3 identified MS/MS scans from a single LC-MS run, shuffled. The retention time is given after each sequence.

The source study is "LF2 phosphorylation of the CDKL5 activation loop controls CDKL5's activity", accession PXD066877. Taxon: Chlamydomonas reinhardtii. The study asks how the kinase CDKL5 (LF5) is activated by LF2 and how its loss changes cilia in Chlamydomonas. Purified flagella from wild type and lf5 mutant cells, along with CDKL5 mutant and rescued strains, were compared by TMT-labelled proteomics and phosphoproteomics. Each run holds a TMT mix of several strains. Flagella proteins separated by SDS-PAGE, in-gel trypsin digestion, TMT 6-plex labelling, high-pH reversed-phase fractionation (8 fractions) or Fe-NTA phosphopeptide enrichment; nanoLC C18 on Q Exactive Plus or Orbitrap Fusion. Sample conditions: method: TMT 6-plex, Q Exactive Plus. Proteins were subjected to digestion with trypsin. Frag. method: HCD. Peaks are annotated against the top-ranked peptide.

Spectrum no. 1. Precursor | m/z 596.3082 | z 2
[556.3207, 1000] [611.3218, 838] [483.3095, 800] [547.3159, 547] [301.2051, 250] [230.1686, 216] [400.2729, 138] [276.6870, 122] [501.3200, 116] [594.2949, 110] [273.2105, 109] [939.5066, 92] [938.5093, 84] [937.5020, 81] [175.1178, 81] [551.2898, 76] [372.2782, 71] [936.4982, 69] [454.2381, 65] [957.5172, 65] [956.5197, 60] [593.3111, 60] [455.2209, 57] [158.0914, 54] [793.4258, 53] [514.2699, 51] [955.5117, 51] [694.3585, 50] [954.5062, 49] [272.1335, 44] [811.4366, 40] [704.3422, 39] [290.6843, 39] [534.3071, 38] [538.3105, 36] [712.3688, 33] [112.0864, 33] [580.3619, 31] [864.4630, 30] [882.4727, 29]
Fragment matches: 175.1178 -> y1 +R, 514.2699 -> y5, 611.3218 -> y6 +P, 301.2051 -> b1 +(tmt)-A, 400.2729 -> b2 +V, 158.0914 -> y1-NH3, 272.1335 -> y3-NH3, 594.2949 -> y6-NH3, 694.3585 -> y7-H3PO4, 793.4258 -> y8-H3PO4, 483.3095 -> b3-H3PO4, 580.3619 -> b4-H3PO4, 273.2105 -> a1, 372.2782 -> a2, 547.3159 -> precursor-H3PO4 2+, 112.0864 -> Imm-R-NH3, 230.1686 -> cleaved tag
Hits:
1. (tmt)-AVT(ph)PPQGGR | 99%
tR = 92.1 min

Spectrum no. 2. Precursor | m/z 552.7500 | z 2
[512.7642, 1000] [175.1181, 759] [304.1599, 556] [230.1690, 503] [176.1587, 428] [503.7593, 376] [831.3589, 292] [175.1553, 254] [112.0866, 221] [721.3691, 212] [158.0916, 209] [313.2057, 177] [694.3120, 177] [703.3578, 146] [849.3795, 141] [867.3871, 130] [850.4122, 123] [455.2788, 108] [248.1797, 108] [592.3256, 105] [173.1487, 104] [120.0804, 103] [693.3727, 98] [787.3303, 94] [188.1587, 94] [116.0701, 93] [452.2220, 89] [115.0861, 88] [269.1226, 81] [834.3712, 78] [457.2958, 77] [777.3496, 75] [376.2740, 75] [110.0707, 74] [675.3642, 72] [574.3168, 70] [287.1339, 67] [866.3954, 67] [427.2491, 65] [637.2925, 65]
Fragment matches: 175.1181 -> y1 +R, 304.1599 -> y2 +E, 637.2925 -> y5 +GFE, 694.3120 -> y6 +G, 158.0916 -> y1-NH3, 287.1339 -> y2-NH3, 427.2491 -> b3-H3PO4, 574.3168 -> b4-H3PO4, 703.3578 -> b5-H3PO4, 503.7593 -> precursor-H3PO4 2+, 112.0866 -> Imm-R-NH3, 120.0804 -> Imm-F, 230.1690 -> cleaved tag
Hits:
1. (tmt)-T(ph)GGFEER | 99%
tR = 98.0 min

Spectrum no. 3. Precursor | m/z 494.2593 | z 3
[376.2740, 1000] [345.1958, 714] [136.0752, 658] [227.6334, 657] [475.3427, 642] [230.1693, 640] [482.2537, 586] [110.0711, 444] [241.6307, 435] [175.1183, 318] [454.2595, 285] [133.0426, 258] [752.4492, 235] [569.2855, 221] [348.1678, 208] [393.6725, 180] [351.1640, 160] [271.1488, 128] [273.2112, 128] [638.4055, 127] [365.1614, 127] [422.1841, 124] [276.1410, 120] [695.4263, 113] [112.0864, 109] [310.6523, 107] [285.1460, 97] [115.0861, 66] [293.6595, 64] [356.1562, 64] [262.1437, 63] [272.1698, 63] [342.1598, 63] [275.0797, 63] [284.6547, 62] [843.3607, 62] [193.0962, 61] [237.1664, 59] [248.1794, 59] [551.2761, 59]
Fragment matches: 376.2740 -> y1 +K(tmt), 475.3427 -> y2 +V, 638.4055 -> y3 +Y, 695.4263 -> y4 +G, 752.4492 -> y5 +G, 345.1958 -> b1 +(tmt)-D, 482.2537 -> b2 +H, 241.6307 -> b2 2+, 569.2855 -> b3 +S, 285.1460 -> b3 2+, 365.1614 -> b4 2+ +C(cam), 393.6725 -> b5 2+ +G, 843.3607 -> b6 +G, 422.1841 -> b6 2+, 551.2761 -> b3-H2O, 276.1410 -> b3-H2O 2+, 356.1562 -> b4-H2O 2+, 454.2595 -> a2, 275.0797 -> internal C(cam)GG, 110.0711 -> Imm-H, 133.0426 -> Imm-C(cam), 136.0752 -> Imm-Y, 230.1693 -> cleaved tag
Hits:
1. (tmt)-DHSC(cam)GGYVK(tmt) | 99%
tR = 85.4 min